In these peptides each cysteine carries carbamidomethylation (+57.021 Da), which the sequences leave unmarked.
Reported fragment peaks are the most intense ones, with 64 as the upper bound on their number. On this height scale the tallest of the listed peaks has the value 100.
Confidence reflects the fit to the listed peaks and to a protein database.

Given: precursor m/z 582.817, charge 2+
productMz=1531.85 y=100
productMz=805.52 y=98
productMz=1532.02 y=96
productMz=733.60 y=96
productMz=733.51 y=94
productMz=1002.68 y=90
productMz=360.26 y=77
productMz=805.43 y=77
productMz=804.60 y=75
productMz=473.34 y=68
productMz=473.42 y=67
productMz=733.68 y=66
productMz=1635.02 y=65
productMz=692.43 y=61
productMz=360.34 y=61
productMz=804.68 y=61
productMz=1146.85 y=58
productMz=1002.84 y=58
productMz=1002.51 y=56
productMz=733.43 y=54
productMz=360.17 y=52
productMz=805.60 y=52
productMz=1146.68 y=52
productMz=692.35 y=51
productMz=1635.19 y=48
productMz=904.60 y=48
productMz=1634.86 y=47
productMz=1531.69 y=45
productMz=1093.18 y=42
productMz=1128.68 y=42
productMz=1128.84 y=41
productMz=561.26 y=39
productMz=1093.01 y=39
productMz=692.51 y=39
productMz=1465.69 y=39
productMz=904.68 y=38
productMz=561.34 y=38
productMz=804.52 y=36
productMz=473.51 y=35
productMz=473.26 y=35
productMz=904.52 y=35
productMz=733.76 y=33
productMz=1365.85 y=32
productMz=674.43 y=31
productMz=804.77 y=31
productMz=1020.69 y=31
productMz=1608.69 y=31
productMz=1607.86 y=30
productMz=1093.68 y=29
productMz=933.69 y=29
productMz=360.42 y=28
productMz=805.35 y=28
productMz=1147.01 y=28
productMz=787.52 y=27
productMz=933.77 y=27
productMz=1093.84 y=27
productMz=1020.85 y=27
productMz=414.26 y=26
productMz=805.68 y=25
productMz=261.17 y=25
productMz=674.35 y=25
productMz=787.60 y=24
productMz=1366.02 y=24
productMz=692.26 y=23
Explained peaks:
m/z 261.17: y2+
m/z 360.26: y3+
m/z 414.26: b5-H2O+
m/z 473.34: y4+
m/z 561.34: b6-H2O+
m/z 674.43: b7-H2O+
m/z 692.43: b7+
m/z 733.60: y6+
m/z 787.52: b8-H2O+ or y7-NH3+
m/z 804.60: y7+
m/z 805.52: b8+
m/z 904.60: b9+
m/z 933.69: y8+
m/z 1020.69: y9+
Leading candidate: SGSEAFLIVNK
Probability: 99%
PTMs: none | Calculated mass: 1163.6186 Da | Bond coverage: 7 of 10 | Measured neutral mass: 1163.619 Da | Residues whose order the peaks leave open: S1-G2, F6-L7, N10-K11

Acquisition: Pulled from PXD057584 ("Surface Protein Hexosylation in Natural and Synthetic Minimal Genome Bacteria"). Organisms in this study: Mycoplasmoides genitalium G37 and Mycoplasma mycoides subsp. capri str. GM12. Sample conditions: strain: JCVI-Syn3A; material: membrane-enriched cell fraction; genotype: synthetic minimal genome; medium: SP4 medium with 3 mg/mL maltose; time: stationary phase; extract: trypsin/Lys-C digest, C18 cleanup. Protein cleavage by trypsin. These spectra were measured on LTQ Orbitrap Velos Pro. Fragment masses are of low resolution, good to about 0.5 m/z.